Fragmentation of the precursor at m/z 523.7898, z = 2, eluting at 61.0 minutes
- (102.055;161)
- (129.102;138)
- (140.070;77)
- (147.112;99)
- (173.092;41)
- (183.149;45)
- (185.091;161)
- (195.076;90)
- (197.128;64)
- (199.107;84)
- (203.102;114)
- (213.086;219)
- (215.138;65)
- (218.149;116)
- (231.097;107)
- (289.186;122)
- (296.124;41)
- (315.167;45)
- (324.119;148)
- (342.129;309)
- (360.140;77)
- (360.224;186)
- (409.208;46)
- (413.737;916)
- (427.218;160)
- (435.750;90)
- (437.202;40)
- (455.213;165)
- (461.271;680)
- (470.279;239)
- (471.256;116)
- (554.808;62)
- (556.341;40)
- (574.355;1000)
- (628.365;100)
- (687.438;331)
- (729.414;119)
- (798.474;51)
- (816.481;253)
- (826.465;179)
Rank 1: ETEILTAAAK - confident
Modified residues: none; Calculated mass: 1045.5655 Da; Explained intensity: 62%; Bond coverage: 8 of 9; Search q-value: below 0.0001; Residues the ladder does not order: E1-T2
Peak identities:
102.055 → a1
129.102 → y1-H2O
147.112 → y1
173.092 → int TA
197.128 → int LT-H2O
203.102 → a2
213.086 → b2-H2O
215.138 → int LT
218.149 → y2
231.097 → b2
289.186 → y3
315.167 → int TAAA
342.129 → b3-H2O
360.140 → b3
360.224 → y4
455.213 → b4-H2O
461.271 → y5
556.341 → y6-H2O
574.355 → y6
687.438 → y7
798.474 → y8-H2O
816.481 → y8

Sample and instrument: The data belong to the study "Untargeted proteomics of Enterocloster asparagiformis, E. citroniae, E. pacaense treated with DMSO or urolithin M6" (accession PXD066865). For digestion, trypsin was used. Spectrometer: Orbitrap Fusion.